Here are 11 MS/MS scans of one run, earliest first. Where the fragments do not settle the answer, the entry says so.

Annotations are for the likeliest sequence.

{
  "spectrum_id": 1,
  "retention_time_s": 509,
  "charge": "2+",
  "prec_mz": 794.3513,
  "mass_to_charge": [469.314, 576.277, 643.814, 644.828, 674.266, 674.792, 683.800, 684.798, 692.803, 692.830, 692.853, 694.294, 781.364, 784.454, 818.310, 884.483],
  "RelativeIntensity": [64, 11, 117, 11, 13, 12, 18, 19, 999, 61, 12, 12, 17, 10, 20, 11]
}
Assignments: nothing assigned
Rank 1: not identified

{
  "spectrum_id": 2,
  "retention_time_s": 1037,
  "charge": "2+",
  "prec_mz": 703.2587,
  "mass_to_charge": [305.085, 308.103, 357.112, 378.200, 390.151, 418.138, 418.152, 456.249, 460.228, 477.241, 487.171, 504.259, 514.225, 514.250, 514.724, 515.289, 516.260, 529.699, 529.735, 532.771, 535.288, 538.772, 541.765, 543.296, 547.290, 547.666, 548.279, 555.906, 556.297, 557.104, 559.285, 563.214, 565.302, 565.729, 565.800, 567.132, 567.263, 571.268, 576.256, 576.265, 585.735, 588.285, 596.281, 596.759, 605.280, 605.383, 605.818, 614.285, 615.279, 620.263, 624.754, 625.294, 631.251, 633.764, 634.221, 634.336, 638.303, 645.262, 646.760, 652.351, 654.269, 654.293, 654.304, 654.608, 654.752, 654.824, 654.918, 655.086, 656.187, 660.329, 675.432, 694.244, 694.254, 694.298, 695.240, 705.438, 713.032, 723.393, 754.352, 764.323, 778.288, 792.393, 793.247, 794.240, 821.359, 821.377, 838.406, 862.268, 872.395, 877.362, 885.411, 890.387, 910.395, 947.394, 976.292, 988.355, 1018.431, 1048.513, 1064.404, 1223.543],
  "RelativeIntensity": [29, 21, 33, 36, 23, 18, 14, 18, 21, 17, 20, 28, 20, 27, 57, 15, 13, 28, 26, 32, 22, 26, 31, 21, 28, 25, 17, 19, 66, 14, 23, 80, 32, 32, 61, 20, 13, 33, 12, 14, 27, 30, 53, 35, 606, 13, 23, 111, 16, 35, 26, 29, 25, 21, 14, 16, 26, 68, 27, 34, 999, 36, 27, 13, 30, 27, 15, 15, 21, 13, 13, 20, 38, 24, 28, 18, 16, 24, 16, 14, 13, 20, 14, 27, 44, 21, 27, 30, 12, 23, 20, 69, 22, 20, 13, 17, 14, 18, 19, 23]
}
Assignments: 390.151 a3, 418.152 b3, 487.171 b4-H3PO4, 514.225 y9-H3PO4^2, 515.289 y5-H3PO4, 563.214 y9^2, 567.132 b4-H2O, 652.351 y6-H3PO4, 654.269 prec-H3PO4^2, 656.187 b5, 694.254 prec-H2O^2, 723.393 y7-H3PO4, 793.247 b6, 821.359 y7, 862.268 b7-H3PO4, 890.387 y8-H3PO4, 988.355 y8
Rank 1: S[Phospho]LHS[Phospho]AHS[Phospho]LASR
Probability correct: 0.40
Could also be: S[Phospho]LHS[Phospho]AHSLAS[Phospho]R - 0.20; something else - 0.40

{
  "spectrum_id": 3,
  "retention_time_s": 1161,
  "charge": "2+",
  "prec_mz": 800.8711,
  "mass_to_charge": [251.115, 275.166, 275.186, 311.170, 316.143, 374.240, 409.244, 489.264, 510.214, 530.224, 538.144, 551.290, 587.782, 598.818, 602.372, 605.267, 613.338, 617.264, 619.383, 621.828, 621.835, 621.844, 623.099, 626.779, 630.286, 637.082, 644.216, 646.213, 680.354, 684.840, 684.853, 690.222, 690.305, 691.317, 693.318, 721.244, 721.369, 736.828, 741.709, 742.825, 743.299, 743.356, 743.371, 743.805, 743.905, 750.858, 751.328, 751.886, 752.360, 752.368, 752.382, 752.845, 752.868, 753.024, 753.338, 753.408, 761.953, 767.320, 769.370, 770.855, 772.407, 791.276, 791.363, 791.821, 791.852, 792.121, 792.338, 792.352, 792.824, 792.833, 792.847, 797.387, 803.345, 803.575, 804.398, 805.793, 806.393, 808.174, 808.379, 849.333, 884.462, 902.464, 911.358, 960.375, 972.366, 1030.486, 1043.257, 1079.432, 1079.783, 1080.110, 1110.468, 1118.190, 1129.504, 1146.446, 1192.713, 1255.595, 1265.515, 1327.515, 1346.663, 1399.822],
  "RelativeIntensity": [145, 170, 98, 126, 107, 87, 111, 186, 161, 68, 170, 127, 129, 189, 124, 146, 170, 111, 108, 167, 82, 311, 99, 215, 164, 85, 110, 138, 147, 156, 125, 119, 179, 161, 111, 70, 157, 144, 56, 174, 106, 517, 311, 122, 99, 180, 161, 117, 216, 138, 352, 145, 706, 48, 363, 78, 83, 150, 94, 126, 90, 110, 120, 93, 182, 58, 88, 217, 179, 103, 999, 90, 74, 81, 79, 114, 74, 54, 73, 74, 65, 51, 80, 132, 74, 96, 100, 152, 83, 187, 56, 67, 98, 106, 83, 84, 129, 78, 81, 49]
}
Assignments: nothing assigned
Rank 1: no reliable match

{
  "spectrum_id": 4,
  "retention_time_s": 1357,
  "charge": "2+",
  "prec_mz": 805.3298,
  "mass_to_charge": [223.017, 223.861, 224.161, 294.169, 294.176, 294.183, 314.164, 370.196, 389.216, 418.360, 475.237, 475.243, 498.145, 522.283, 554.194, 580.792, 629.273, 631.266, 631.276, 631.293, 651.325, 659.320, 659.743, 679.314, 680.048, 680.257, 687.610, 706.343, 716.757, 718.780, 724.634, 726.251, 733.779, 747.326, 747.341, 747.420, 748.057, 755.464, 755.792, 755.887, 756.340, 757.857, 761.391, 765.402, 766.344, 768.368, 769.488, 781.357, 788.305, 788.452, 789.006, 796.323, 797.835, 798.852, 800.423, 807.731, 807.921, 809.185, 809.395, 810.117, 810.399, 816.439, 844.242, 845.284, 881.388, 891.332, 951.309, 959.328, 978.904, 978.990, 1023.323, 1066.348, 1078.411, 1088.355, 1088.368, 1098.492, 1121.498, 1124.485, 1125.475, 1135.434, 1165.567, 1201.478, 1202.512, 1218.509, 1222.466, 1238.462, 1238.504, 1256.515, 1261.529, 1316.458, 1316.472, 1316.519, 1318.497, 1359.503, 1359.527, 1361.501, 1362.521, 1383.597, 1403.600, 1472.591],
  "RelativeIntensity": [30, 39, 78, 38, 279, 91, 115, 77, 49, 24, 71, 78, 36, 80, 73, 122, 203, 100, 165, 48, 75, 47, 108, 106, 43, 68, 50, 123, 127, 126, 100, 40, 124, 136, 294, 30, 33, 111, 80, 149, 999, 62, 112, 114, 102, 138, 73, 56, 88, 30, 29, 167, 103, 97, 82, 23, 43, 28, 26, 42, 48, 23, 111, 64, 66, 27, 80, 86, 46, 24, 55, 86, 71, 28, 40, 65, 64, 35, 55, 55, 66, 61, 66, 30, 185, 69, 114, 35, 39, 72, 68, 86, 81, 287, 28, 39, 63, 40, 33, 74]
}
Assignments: 294.183 y2, 370.196 b3-H2O, 475.243 b4, 522.283 y4, 631.266 y11-H3PO4^2, 631.293 b6-H3PO4, 651.325 y5, 680.257 y11^2, 756.340 prec-H3PO4^2, 796.323 prec-H2O^2, 881.388 y7, 959.328 b8, 1088.368 b9, 1124.485 y10-H3PO4, 1135.434 y9, 1218.509 b11-H3PO4, 1222.466 y10, 1261.529 y11-H3PO4, 1316.472 b11, 1359.503 y11, 1472.591 y12
Rank 1: HIHSSS[Phospho]DDEIDFK
Probability correct: 0.70
Could also be: HIHSS[Phospho]SDDEIDFK - 0.25
Protein match: Serine/threonine-protein phosphatase 6 regulatory subunit 3 (PPP6R3, Q5H9R7)
Location: 520-532
Taxon: Homo sapiens

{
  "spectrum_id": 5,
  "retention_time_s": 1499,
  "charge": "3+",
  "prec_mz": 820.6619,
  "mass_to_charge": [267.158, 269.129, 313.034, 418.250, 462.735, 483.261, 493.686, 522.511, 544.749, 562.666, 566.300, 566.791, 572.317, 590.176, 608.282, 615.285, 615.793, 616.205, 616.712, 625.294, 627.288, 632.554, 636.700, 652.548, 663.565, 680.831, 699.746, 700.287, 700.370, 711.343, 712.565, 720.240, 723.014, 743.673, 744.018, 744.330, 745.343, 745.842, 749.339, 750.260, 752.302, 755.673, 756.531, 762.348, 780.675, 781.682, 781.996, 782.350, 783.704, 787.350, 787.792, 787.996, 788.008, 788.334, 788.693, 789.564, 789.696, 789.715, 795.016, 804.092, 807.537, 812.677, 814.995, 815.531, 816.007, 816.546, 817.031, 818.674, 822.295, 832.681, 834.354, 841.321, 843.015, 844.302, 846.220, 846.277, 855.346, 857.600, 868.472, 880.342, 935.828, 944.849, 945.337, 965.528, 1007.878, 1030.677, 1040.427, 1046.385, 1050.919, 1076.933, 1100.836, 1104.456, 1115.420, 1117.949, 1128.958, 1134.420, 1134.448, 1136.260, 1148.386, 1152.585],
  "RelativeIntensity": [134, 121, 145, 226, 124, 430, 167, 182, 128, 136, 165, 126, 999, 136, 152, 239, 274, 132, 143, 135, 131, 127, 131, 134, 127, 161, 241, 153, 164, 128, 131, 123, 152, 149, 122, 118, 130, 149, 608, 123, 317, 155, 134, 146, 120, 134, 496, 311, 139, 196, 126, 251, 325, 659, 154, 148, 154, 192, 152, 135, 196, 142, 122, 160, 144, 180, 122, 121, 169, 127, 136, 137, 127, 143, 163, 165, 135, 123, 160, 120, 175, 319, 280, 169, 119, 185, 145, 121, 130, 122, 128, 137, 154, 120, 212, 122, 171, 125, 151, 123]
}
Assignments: 483.261 y10^2, 566.300 y12-H3PO4^2, 572.317 y6, 608.282 b5-H2O, 615.285 y12^2, 615.793 y12^2 M+1, 616.205 b10^2, 616.712 b10^2 M+1, 700.370 y7, 782.350 b7-H3PO4, 787.996 prec-H3PO4^3, 788.334 prec-H3PO4^3 M+1, 814.995 prec-NH3^3, 868.472 y9, 935.828 b16-H2O^2, 944.849 b16^2, 965.528 y10, 1046.385 b9-H2O, 1050.919 b20-H3PO4^2, 1134.420 b21-H2O^2
Rank 1: EHYPVSS[Phospho]PSS[Phospho]PS[Phospho]PPAQPGGVSR
Probability correct: 0.25
Could also be: EHYPVS[Phospho]SPSS[Phospho]PS[Phospho]PPAQPGGVSR - 0.15; EHYPVSS[Phospho]PS[Phospho]SPS[Phospho]PPAQPGGVSR - 0.05; something else - 0.55

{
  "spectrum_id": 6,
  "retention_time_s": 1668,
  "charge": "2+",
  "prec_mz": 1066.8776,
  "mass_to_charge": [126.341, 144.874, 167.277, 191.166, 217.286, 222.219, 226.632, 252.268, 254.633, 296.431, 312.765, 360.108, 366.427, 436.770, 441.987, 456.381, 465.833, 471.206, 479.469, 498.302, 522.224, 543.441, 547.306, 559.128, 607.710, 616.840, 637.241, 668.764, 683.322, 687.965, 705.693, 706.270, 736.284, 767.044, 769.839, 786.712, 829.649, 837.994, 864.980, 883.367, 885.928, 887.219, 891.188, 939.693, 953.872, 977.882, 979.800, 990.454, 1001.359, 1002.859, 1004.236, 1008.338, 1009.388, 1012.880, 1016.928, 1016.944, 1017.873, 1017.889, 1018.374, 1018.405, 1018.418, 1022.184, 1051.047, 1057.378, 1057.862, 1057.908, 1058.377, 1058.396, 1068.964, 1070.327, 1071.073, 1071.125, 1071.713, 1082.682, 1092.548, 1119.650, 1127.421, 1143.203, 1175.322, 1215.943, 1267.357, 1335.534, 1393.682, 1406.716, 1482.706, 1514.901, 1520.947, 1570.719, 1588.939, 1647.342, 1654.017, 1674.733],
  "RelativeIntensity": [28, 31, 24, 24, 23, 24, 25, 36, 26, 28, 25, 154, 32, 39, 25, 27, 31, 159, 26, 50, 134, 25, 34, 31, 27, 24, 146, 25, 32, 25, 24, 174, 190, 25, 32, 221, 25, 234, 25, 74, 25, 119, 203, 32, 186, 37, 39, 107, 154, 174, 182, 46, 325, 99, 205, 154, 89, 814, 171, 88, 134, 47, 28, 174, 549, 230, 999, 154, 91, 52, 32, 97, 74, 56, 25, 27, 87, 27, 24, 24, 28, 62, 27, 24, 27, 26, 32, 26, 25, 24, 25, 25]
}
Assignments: 522.224 y4, 637.241 y5, 706.270 y6-H3PO4, 736.284 b7, 883.367 b8, 1017.889 prec-H3PO4^2, 1057.862 prec-H2O^2, 1058.377 prec-NH3^2, 1127.421 b10
Rank 1: EGPGEEHFEDMAS[Phospho]DEDMK
Probability correct: 0.45
Could also be: something else - 0.55

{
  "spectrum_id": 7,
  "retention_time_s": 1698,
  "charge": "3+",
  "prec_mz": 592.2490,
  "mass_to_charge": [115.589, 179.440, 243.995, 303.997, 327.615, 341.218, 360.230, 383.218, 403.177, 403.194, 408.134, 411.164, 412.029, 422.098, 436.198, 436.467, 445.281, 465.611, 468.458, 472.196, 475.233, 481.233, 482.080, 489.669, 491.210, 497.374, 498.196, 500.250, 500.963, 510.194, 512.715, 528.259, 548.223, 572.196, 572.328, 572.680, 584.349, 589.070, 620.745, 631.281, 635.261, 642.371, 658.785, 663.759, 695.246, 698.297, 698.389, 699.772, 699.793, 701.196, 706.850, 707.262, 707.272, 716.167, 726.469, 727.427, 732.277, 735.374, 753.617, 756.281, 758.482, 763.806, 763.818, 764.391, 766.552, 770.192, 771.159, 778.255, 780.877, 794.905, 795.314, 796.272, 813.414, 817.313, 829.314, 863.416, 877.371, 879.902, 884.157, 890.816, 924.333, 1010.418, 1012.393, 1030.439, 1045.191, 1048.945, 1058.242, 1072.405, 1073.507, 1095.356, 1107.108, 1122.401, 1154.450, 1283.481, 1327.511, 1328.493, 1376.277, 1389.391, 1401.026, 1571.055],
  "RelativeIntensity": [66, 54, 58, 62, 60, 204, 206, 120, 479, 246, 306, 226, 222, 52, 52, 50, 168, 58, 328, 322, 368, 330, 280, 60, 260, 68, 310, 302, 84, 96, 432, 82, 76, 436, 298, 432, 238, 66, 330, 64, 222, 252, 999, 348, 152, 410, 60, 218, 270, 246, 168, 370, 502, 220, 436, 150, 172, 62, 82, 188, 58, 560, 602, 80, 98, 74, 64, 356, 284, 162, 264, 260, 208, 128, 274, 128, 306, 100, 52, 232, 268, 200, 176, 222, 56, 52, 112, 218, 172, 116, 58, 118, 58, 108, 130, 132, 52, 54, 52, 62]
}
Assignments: 411.164 y3, 498.196 y4, 635.261 y5, 663.759 y11^2, 707.272 y12^2, 763.818 y13^2, 764.391 b7, 778.255 y6-NH3, 924.333 y7, 1122.401 y9-H2O
Rank 1: TFISSVESEC[Carbamidomethyl]HSS[Phospho]PK
Probability correct: 0.90
Could also be: TFISSVESEC[Carbamidomethyl]HS[Phospho]SPK - 0.05
Modified residues: carbamidomethylation on C10 and phosphorylation on S13
Error: -1.6 ppm
Protein match: Serine/threonine-protein kinase greatwall (MASTL, Q96GX5)
Location: 308-322
Taxon: Homo sapiens
Residues whose order the peaks leave open: T1-F2, S5-E7, E9-C10, S13-K15

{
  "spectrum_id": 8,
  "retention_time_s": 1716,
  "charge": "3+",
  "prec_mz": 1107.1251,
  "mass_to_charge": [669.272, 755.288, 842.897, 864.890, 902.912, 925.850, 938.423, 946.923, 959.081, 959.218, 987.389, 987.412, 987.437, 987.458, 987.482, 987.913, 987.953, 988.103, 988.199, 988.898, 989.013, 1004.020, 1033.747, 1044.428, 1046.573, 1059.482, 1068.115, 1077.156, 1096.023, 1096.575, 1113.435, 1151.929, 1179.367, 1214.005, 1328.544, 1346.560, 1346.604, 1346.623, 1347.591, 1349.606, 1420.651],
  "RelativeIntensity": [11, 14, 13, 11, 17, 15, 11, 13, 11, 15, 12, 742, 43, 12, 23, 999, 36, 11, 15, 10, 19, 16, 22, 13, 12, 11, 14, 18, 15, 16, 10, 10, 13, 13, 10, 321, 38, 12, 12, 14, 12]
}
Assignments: nothing assigned
Rank 1: no peptide assigned

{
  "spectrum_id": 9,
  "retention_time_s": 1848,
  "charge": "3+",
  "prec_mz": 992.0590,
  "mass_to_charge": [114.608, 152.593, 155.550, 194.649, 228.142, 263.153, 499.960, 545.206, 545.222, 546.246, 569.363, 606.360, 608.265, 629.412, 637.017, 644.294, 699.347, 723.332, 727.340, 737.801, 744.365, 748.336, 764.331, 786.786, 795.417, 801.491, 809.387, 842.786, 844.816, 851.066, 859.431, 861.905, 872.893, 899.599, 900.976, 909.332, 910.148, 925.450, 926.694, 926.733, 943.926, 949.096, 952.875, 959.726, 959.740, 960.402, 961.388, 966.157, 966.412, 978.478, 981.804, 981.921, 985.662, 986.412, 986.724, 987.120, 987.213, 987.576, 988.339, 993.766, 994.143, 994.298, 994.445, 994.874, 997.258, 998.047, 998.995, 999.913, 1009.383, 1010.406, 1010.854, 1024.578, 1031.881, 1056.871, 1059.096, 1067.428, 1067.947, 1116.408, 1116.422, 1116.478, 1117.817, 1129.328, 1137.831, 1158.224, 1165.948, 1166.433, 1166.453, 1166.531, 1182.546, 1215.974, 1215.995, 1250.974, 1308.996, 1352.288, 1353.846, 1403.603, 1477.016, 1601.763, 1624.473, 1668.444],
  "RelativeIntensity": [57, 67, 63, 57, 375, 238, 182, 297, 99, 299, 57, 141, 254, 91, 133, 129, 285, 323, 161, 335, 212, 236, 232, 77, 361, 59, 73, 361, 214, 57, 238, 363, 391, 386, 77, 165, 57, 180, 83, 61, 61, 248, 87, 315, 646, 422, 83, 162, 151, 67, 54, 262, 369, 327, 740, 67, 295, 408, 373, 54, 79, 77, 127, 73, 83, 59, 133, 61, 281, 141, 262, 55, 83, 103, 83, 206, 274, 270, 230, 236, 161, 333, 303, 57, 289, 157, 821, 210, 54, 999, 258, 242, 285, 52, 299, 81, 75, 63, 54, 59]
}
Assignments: 545.222 b5, 644.294 b6, 737.801 y13-H3PO4^2, 786.786 y13^2, 1009.383 y17^2, 1067.428 y19-H3PO4^2, 1116.408 y19^2, 1165.948 y20^2
Rank 1: SDDNLVVDVSNEDPSS[Phospho]PRGS[Phospho]PAHS[Phospho]PR
Probability correct: 0.10
Could also be: SDDNLVVDVSNEDPS[Phospho]SPRGS[Phospho]PAHS[Phospho]PR - 0.10; SDDNLVVDVSNEDPS[Phospho]S[Phospho]PRGSPAHS[Phospho]PR - 0.05; something else - 0.75

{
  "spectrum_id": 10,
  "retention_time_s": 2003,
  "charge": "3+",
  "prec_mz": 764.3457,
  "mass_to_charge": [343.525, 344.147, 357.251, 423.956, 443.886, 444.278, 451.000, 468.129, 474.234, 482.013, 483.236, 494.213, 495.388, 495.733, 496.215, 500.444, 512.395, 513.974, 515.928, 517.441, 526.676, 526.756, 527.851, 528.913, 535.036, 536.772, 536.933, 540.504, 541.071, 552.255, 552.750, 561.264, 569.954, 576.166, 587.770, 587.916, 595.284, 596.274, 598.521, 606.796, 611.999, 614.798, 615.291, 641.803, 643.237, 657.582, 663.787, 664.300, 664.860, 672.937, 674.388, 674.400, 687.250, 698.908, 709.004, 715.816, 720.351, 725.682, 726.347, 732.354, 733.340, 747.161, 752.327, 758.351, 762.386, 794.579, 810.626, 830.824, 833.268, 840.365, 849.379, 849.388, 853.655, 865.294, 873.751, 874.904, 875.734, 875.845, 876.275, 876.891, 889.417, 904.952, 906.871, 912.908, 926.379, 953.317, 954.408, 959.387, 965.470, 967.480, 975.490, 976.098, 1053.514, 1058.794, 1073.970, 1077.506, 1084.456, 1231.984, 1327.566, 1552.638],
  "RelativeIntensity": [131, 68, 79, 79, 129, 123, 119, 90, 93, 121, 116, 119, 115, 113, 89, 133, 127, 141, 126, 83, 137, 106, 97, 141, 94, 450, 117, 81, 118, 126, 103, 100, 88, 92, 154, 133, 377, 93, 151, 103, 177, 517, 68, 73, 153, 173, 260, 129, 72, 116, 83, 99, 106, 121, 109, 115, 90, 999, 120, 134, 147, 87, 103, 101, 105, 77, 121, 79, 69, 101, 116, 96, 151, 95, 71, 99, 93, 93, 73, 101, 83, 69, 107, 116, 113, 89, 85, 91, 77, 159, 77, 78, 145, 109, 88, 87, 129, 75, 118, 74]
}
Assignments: 357.251 y3, 444.278 y4, 474.234 b9-H2O^2, 483.236 b9^2, 496.215 b4, 526.756 b10^2, 536.772 y10^2, 561.264 b11-H3PO4^2, 595.284 b5, 614.798 y12-H3PO4^2, 663.787 y12^2, 674.388 y6, 758.351 prec-H2O^3, 840.365 y16-NH3^2, 849.379 b8-NH3, 889.417 y17-H2O^2, 959.387 b18-NH3^2, 965.470 b9, 975.490 y9
Rank 1: TEHQVPSSVSS[Phospho]PDDAMVSPLK
Probability correct: 0.85
Could also be: TEHQVPSSVS[Phospho]SPDDAMVSPLK - 0.05
Modified residues: phosphorylation on S11
Error: -1.6 ppm
Protein match: Cordon-bleu protein-like 1 (COBLL1, Q53SF7)
Location: 804-824
Taxon: Homo sapiens
Residues whose order the peaks leave open: T1-Q4, P6-V9, D13-A15, M16-V17, P19-K21

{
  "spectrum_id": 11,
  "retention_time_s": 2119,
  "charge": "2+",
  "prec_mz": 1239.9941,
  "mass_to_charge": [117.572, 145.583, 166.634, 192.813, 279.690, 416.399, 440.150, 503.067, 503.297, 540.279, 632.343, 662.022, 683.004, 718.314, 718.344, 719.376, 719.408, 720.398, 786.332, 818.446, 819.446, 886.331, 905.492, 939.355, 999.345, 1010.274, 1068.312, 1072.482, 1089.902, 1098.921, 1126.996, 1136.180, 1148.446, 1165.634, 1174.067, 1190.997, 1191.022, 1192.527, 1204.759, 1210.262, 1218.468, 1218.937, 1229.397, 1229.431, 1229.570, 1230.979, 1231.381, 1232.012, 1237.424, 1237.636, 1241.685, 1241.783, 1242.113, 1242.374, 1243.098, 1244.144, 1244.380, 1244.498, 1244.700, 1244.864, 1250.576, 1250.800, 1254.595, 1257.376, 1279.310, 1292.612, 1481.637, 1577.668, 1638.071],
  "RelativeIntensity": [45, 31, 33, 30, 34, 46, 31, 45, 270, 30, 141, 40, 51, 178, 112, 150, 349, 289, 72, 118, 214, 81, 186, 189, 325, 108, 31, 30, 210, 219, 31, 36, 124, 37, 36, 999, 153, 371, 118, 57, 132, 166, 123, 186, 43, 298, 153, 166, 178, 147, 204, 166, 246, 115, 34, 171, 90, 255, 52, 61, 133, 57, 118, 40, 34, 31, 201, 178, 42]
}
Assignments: 503.297 y4, 632.343 y5, 719.376 y6, 818.446 y7, 939.355 y16^2, 1191.022 prec-H3PO4^2, 1577.668 y14-H3PO4
Rank 1: PSVFGNDSDDDDETS[Phospho]VSESLQR
Probability correct: 0.25
Could also be: PSVFGNDS[Phospho]DDDDETSVSESLQR - 0.20; PSVFGNDSDDDDET[Phospho]SVSESLQR - 0.10; something else - 0.45

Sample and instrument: The sample comes from Homo sapiens. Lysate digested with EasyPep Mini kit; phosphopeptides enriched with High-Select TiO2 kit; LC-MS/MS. Conditions of this sample: strain: HEK293T; material: cell lysate; extract: TiO2 phosphopeptide enrichment. enzyme=trypsin.